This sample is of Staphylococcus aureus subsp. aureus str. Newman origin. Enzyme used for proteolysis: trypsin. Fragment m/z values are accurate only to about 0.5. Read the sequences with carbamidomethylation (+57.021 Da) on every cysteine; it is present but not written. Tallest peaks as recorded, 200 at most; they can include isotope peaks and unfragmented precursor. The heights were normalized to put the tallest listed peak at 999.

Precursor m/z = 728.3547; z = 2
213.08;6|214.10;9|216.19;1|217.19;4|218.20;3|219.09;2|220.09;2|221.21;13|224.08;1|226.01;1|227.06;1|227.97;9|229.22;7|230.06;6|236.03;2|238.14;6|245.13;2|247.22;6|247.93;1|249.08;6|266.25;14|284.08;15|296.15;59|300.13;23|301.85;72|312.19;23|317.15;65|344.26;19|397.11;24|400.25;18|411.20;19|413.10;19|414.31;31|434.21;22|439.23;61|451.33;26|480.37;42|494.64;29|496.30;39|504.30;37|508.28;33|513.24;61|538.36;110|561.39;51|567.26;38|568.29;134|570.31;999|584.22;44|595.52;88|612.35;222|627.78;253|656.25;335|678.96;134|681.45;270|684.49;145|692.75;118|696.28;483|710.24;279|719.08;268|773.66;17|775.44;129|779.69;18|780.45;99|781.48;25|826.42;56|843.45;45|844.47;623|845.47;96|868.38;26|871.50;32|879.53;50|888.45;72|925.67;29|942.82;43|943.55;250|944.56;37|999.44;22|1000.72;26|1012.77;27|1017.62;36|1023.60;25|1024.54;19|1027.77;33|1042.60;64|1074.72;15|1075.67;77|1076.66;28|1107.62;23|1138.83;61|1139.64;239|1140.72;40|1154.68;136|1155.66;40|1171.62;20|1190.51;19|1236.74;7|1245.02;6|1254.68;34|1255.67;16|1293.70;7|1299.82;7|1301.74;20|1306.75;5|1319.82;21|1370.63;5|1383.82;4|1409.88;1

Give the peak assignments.
439.23 = y3 +HM[+15.9949]K[+8.0142] | 568.29 = y4 +E | 681.45 = y5 +L | 844.47 = y6 +Y | 943.55 = y7 +V | 1042.60 = y8 +V | 1139.64 = y9 +P | 570.31 = y9++ | 1254.68 = y10 +D | 627.78 = y10++ | 317.15 = b3 +SND | 513.24 = b5 +PV | 612.35 = b6 +V | 775.44 = b7 +Y | 888.45 = b8 +L | 1017.62 = b9 +E | 1154.68 = b10 +H | 1301.74 = b11 +M[+15.9949] | 826.42 = y6-H2O | 300.13 = b3-NH3 | 397.11 = b4-NH3 | 496.30 = b5-NH3 | 871.50 = b8-NH3 | 999.44 = b9-H2O | 845.47 = y6 isotope | 944.56 = y7 isotope | 1140.72 = y9 isotope | 1155.66 = b10 isotope | 1255.67 = y10 isotope

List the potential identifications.
* SNDPVVYLEHM[+15.9949]K[+8.0142]: 0.99

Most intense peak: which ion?
The peak at m/z 570.31 comes from y9++, that is, the last 9 residues (PVVYLEHMK), charge 2+.